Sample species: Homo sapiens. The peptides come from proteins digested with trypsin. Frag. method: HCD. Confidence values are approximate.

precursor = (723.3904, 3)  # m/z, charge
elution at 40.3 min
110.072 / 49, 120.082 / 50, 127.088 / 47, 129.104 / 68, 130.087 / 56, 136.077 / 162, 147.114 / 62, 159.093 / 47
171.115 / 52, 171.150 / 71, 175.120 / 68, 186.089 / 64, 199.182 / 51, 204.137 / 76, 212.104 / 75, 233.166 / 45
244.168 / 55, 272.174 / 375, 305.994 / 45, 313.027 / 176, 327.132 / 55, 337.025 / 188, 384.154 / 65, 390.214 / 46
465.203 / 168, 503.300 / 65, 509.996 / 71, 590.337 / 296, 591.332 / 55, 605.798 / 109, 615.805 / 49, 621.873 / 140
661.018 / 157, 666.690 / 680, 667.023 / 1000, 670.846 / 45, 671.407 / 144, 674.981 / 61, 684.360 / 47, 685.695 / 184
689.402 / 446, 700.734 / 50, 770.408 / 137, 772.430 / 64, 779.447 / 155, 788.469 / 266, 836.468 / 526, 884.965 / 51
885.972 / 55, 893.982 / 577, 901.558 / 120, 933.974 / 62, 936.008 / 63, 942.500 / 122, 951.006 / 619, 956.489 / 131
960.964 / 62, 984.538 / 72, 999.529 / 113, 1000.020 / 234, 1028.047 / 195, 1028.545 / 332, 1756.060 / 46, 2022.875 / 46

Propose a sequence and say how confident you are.
1. LGPNDNDTVRGQIVVSLQSR - secure

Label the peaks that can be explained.
b2 = 171.12; y1 = 175.12; internal GQ = 186.09; internal PN = 212.10; internal PND = 327.13; internal GPND = 384.15; y3 = 390.21; y4 = 503.30; y5 = 590.34; y11 2+ = 621.87; y18 3+ = 666.69; y18 3+ isotope = 667.02; y12 2+ = 671.41; y19 3+ = 685.70; y6 = 689.40; y14 2+ = 779.45; y7 = 788.47; y15 2+ = 836.47; y16 2+ = 893.98; y8 = 901.56; y17-NH3 2+ = 942.50; y17 2+ = 951.01; y18 2+ = 999.53; y19 2+ = 1028.05; y19 2+ isotope = 1028.55